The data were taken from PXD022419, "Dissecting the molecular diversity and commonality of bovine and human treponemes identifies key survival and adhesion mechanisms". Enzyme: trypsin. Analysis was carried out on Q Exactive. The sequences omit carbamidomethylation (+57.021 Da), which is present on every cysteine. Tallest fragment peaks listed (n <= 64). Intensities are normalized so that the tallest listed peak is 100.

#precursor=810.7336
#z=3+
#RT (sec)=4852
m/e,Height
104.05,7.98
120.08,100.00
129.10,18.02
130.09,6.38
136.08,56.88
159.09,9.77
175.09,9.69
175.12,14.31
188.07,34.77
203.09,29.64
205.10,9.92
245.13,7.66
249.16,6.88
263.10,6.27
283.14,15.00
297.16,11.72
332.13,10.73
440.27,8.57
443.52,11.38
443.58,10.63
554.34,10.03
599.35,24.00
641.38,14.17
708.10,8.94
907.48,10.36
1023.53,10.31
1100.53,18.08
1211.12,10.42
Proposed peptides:
#1 MAELGIFDFENFDFISPPGKR (confidence 90%)
Modified residues: none; Formula: C113H164N26O32S; Calculated monoisotopic mass: 2429.1726 Da; Error: +2.6 ppm; Bonds covered: 5 of 20; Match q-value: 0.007
Peak annotations:
ion	m/z
imm M	104.05
imm F	120.08
a2+	175.09
y1+	175.12
b2+	203.09
int. FD	263.10
b3+	332.13
y4-NH3+	440.27
y5+	554.34
y6+	641.38